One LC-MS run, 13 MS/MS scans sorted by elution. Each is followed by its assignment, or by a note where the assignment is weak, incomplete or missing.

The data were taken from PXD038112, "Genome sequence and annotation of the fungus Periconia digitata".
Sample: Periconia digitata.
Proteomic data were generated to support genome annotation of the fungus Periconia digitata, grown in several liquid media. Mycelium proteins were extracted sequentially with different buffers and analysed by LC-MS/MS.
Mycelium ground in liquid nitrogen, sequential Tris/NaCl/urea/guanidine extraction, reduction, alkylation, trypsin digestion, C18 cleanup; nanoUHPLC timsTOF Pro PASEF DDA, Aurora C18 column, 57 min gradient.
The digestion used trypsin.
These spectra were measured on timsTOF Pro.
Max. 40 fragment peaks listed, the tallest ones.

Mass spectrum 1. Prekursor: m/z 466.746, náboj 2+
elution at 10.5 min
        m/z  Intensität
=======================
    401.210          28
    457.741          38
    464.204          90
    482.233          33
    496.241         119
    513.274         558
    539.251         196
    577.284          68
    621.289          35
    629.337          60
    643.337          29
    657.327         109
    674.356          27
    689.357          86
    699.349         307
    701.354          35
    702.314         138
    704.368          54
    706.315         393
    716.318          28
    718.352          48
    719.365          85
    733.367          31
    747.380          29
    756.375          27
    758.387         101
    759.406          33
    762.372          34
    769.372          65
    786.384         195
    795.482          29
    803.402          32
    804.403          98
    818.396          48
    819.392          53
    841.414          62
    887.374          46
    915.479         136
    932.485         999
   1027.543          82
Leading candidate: RGAIDWSK
How sure: low
Competing matches: -
Marked peaks:
- y6+, 719.365
- b5+, 513.274
- b6+ +W, 699.349
- b7+ +S, 786.384
- y6-H2O+, 701.354
- y7-H2O+, 758.387
- b7-NH3+, 769.372
- p-H2O++, 457.741

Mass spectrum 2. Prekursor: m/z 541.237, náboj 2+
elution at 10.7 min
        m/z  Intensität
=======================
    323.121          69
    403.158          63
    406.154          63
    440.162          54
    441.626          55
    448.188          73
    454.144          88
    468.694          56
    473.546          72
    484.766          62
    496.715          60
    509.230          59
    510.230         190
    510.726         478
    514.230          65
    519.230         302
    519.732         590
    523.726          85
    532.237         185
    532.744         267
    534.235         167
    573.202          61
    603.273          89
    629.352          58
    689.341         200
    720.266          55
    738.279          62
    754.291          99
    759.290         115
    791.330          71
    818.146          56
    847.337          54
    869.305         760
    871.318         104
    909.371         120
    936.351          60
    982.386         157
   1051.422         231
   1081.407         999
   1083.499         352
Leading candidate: no confident match

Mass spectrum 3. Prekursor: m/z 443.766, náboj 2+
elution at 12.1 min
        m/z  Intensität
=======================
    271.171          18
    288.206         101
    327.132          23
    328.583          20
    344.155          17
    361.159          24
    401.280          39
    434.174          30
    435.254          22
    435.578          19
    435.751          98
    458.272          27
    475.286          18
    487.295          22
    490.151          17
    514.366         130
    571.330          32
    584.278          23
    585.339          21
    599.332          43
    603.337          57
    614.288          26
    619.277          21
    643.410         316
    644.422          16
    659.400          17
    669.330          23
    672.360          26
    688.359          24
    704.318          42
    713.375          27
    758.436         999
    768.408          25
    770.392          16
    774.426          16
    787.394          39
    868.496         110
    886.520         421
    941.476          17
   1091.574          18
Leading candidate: KDEIIIR
How sure: medium
Competing matches: KDEIILR - very low
Marked peaks, assuming the first:
- y2+ +IR, 288.206
- y3+ +I, 401.280
- y4+ +I, 514.366
- y5+ +E, 643.410
- y6+ +D, 758.436
- b5+, 599.332
- y2-NH3+, 271.171
- p-NH3++, 435.254

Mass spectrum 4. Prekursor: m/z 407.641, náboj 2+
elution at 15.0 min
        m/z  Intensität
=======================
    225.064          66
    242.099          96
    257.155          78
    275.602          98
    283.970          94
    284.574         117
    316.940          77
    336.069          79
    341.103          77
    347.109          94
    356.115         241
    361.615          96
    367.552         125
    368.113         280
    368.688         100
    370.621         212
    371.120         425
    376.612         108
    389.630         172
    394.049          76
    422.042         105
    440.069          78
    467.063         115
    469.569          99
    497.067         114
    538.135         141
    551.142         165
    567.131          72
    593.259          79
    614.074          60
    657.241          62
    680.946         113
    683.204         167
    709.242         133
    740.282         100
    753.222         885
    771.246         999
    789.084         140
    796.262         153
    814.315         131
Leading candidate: unassigned

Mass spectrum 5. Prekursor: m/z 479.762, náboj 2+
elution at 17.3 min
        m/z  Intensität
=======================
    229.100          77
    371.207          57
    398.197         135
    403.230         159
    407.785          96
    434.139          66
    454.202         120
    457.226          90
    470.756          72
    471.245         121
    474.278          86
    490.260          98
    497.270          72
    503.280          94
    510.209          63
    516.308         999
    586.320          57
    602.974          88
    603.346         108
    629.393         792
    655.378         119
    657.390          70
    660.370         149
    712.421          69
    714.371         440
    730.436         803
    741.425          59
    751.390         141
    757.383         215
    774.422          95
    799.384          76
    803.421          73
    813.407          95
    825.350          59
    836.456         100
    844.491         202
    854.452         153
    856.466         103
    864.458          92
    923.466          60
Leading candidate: NNTILIDR
How sure: fairly high
Competing matches: -
Calculated mass: 957.5243 Da
Matched intensity: 49%
From protein: Transcription factor BYE1 (PDIGIT_LOCUS4873, A0A9W4U9B2)
Residues: 410-417
Order not shown by the fragments: I6-R8
Marked peaks:
- y3+ +IDR, 403.230
- y4+ +L, 516.308
- y5+ +I, 629.393
- y6+ +T, 730.436
- y7+ +N, 844.491
- y6-H2O+, 712.421
- p-H2O++, 470.756
- p-NH3++, 471.245

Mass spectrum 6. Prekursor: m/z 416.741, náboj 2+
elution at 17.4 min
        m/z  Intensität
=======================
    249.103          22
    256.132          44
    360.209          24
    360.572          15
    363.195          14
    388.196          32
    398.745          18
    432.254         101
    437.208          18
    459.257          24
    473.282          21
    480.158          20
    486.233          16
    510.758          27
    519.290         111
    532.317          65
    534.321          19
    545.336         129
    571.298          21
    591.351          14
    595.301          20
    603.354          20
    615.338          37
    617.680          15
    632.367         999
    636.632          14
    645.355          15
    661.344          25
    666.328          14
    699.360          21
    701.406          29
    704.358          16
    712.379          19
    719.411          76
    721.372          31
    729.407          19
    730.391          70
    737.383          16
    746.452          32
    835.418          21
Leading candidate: unidentified

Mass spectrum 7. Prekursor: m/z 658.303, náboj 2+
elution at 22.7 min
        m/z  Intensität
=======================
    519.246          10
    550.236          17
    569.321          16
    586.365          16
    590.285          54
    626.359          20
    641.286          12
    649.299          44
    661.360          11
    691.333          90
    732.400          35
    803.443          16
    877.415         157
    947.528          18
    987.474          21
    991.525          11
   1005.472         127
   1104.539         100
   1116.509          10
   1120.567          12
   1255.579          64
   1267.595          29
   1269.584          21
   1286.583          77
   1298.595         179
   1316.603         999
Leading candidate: no confident match
Seems to contain ions of: VIVQWTANTER, charge 2, m/z 658.85; its peaks: y5+ 590.285, y6+ 691.333, y7+ 877.415, y8+ 1005.472, y9+ 1104.539

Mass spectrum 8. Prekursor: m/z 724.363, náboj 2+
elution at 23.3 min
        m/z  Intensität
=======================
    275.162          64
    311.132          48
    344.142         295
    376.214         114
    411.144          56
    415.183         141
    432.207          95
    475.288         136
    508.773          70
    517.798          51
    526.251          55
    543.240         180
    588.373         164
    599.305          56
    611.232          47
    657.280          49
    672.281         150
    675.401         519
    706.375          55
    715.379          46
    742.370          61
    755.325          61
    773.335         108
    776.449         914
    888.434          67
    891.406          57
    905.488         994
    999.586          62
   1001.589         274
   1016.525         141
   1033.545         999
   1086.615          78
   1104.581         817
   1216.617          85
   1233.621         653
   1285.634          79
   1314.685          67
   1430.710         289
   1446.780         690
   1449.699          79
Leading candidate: unknown

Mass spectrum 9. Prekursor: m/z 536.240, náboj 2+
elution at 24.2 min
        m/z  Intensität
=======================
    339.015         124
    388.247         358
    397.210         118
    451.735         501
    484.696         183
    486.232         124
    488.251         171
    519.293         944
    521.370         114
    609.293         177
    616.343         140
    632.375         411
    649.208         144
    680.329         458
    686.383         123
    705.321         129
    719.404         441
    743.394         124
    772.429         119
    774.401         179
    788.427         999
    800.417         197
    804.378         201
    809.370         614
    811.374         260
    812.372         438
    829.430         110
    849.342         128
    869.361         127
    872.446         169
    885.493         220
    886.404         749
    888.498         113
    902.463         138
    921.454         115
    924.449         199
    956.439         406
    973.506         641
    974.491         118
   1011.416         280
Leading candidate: no peptide assigned

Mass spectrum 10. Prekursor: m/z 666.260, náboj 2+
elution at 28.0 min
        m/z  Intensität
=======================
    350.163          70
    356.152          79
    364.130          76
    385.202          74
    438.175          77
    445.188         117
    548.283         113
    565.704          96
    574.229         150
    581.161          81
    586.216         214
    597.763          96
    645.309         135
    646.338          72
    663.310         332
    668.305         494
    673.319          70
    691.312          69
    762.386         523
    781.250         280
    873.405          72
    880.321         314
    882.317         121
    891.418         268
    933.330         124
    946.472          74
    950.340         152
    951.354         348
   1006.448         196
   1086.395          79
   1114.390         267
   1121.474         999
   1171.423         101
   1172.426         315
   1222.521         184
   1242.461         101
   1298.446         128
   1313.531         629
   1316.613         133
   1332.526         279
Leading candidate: unknown

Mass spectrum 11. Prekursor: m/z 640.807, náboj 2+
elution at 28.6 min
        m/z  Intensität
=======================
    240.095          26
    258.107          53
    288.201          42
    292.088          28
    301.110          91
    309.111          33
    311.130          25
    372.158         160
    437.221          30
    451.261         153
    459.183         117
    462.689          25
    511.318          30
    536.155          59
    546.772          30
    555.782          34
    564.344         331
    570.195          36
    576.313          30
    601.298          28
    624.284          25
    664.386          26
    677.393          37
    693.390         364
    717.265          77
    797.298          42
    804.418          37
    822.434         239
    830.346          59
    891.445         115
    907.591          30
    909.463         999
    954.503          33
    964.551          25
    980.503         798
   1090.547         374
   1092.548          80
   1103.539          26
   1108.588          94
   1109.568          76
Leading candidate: unknown

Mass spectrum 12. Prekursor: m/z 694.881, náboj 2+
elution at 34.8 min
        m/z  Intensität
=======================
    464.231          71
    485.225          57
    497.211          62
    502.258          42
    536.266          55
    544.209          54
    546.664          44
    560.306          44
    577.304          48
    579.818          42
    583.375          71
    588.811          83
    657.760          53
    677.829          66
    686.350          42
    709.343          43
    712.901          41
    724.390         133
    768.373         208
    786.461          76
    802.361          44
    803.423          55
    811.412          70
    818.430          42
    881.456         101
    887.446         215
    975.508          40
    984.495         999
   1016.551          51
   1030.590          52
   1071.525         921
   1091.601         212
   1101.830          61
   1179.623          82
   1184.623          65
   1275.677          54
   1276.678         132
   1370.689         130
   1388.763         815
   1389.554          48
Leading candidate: none found

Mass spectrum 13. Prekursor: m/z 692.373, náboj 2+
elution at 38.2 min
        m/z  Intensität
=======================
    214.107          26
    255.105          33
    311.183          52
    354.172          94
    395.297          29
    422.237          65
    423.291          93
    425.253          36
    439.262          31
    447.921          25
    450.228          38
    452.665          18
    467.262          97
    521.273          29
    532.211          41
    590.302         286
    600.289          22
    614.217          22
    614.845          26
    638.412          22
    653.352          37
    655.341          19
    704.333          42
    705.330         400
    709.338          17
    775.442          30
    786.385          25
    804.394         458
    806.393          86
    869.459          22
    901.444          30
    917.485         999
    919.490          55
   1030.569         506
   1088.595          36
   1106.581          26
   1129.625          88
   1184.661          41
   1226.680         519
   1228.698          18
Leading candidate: not identified